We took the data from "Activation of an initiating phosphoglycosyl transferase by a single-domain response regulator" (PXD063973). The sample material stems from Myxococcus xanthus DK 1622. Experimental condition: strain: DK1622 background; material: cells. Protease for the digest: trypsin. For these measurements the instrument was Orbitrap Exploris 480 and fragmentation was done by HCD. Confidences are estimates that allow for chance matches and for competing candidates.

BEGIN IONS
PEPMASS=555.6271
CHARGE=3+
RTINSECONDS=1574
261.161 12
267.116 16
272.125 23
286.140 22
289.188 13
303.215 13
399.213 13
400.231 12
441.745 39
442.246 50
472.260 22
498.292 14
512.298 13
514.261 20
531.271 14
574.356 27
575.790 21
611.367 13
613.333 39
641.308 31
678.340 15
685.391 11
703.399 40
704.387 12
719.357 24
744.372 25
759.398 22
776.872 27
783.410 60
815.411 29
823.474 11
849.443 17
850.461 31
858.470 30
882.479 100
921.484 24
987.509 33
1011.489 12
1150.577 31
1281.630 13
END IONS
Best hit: KAAQDVMAFETALAAK [very likely, 90%]
PTMs: none; Formula: C73H121N19O23S; Precursor error: -0.5 ppm; Protein: Peptidase, M13 (Neprilysin) family (MXAN_3160, Q1D7L0); Location: 246-261; Species: Myxococcus xanthus; Observed mass: 1663.859 Da
Ions assigned: y(3) at 289.188; b(5) at 514.261; y(6) at 574.356; b(6) at 613.333; y(7)-H2O at 685.391; y(7) at 703.399; b(7) at 744.372; b(8) at 815.411; y(8) at 850.461
Another precursor seems to contribute: IDGVMYEVMRPPMK (3+, m/z 555.94): b(3) at 286.140; y(4) at 472.260; y(6) at 759.398; y(7) at 858.470; y(8) at 987.509; y(9) at 1150.577